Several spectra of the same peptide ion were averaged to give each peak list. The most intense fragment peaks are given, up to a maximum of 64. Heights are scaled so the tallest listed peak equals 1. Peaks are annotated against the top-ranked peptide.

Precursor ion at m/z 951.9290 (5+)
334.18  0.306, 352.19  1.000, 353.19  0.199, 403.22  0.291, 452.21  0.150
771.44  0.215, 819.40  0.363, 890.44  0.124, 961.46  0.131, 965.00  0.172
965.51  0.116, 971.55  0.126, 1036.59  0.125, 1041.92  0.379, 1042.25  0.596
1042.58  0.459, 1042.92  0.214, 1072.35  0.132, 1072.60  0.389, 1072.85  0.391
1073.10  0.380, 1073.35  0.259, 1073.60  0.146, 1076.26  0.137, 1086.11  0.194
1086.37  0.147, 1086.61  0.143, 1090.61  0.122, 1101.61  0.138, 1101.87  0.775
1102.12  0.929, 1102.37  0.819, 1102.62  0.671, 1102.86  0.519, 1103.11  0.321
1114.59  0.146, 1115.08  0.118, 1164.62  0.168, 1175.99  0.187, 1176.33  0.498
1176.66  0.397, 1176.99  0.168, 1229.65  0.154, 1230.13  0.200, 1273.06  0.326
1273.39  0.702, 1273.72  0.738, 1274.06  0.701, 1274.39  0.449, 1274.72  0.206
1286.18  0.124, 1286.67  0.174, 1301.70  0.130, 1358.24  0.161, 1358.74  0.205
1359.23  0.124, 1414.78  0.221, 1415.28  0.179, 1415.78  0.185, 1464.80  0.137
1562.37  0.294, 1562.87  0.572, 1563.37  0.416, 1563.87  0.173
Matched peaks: 1036.59 = b11 | 890.44 = b18++ | 1229.65 = b25++ | 452.21 = b5-H2O | 1273.06 = b26++ or y36+++
Sequences that fit: {"GVELAPGESVPMVGVVEKPKADVAPSNLAIVGRYVLSADIWPLLAK": "weak"}

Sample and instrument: The sample under study is from Escherichia coli. MS2 fragmentation method: HCD. Fragment tolerance: 0.5 m/z.